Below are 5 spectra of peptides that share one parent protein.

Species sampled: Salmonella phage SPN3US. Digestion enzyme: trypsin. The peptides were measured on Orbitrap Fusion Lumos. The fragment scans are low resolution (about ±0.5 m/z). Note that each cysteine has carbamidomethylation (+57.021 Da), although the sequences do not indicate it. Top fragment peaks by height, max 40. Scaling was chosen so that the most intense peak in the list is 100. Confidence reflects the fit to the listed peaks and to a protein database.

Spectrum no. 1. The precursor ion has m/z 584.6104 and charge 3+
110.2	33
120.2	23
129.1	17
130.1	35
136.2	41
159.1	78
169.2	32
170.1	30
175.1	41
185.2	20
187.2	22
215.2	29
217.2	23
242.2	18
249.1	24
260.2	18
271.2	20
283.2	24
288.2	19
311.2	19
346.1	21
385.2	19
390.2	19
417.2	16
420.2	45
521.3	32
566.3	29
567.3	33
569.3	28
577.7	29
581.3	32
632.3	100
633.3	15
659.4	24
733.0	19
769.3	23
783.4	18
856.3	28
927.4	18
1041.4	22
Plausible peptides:
1. WTFYLNASHPDTGSR - 99%
Assigned peaks:
175.1 → y1
420.2 → y4
632.3 → y6
769.3 → y7
385.2 → y7^2+
856.3 → y8
927.4 → y9
1041.4 → y10
521.3 → y10^2+
577.7 → y11^2+
659.4 → y12^2+
733.0 → y13^2+
783.4 → y14^2+
288.2 → b2
417.2 → b3-H2O
260.2 → a2
110.2 → imm. H
120.2 → imm. F
136.2 → imm. Y
159.1 → imm. W
633.3 → y6 isotope

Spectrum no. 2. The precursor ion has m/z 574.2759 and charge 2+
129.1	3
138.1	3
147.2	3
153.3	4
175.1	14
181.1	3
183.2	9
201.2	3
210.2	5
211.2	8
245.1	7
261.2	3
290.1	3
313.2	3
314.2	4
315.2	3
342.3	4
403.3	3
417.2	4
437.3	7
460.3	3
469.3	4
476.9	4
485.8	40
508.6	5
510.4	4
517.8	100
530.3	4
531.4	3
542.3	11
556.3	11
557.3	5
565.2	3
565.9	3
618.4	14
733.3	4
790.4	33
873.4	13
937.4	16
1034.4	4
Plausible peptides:
1. LPM(+15.99)GDSQIDR - 99%
Assigned peaks:
175.1 → y1
290.1 → y2
403.3 → y3
618.4 → y5
733.3 → y6
790.4 → y7
937.4 → y8
469.3 → y8^2+
1034.4 → y9
517.8 → y9^2+
211.2 → b2
530.3 → b5
183.2 → a2

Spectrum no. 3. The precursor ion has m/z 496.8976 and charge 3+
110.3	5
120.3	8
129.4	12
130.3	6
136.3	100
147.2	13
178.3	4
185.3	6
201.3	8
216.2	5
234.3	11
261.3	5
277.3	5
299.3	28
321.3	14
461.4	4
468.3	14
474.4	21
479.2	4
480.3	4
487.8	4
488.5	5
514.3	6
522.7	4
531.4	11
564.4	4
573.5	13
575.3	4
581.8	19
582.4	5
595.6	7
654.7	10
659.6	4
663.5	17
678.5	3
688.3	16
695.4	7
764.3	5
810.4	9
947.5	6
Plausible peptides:
1. YYTNHDNIFSSK - 99%
Assigned peaks:
147.2 → y1
234.3 → y2
321.3 → y3
468.3 → y4
695.4 → y6
810.4 → y7
947.5 → y8
474.4 → y8^2+
531.4 → y9^2+
581.8 → y10^2+
216.2 → y2-H2O
564.4 → y5-NH3
654.7 → y11-H2O^2+
299.3 → a2
514.3 → a4
110.3 → imm. H
120.3 → imm. F
136.3 → imm. Y

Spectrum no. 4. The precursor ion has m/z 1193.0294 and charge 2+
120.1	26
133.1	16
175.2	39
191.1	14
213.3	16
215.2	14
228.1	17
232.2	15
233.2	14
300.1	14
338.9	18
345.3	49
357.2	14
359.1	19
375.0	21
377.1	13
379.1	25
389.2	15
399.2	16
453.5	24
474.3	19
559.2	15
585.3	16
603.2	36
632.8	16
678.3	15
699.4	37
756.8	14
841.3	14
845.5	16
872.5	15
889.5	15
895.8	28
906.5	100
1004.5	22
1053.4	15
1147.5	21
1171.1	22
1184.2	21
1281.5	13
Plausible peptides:
1. AFCSETYEVYNDFREEIGR - 99%
Assigned peaks:
175.2 → y1
232.2 → y2
345.3 → y3
474.3 → y4
603.2 → y5
906.5 → y7
699.4 → y11^2+
845.5 → y13^2+
379.1 → b3
215.2 → y2-NH3
585.3 → y5-H2O
889.5 → y7-NH3
559.2 → y9-H2O^2+
1281.5 → y10-NH3
678.3 → b6-H2O
841.3 → b7-H2O
191.1 → a2
1184.2 → precursor-H2O^2+
120.1 → imm. F

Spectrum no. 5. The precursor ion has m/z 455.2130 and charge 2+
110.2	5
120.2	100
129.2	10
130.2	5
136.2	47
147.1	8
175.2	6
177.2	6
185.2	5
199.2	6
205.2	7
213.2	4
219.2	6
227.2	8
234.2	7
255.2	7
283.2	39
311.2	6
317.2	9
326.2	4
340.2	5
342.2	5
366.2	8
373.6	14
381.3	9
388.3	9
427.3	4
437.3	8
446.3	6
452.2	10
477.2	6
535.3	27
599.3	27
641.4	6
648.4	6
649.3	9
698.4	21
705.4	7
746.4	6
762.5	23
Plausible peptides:
1. FYFAM(+15.99)SK - 99%
Assigned peaks:
147.1 → y1
234.2 → y2
381.3 → y3
452.2 → y4
599.3 → y5
762.5 → y6
311.2 → b2
129.2 → y1-H2O
283.2 → a2
648.4 → a5
446.3 → precursor-H2O^2+
136.2 → imm. Y

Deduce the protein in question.
DNA-directed RNA polymerase (SPN3US_0034, G5DEC7).

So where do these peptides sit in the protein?
YYTNHDNIFSSK (123-134), FYFAMSK (353-359), AFCSETYEVYNDFREEIGR (376-394), WTFYLNASHPDTGSR (539-553), LPMGDSQIDR (715-724).

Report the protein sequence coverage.
The peptides cover 63 of the 745 residues, i.e. 8%.